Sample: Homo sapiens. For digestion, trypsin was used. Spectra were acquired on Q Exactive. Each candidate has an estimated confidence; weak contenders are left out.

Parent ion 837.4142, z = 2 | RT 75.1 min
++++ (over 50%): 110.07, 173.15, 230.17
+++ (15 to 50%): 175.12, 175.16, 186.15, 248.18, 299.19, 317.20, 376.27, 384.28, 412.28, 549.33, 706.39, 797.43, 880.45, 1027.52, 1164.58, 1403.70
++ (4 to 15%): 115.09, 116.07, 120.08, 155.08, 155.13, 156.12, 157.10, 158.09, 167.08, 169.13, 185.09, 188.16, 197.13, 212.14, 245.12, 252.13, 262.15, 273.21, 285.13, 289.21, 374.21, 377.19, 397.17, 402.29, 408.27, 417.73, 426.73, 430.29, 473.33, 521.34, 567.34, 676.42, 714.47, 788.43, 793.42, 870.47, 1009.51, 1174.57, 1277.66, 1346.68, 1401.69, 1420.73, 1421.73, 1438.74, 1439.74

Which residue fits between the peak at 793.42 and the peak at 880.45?
They sit 87.03 apart, and that matches serine (S) (residue mass 87.03).

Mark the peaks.
175.12  y1
262.15  y2
706.39  y6
793.42  y7
880.45  y8
1027.52  y9
1277.66  y11
397.17  b1
158.09  y1-NH3
245.12  y2-NH3
1009.51  y9-H2O
412.28  b2-H3PO4
549.33  b3-H3PO4
870.47  b6-H3PO4
788.43  p-H3PO4²⁺
110.07  imm. H
120.08  imm. F
230.17  cleaved tag

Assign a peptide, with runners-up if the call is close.
(+229.16)-S(+79.97)IHFSSPVFTSR 0.99

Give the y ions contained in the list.
y1, y2, y6, y7, y8, y9 and y11.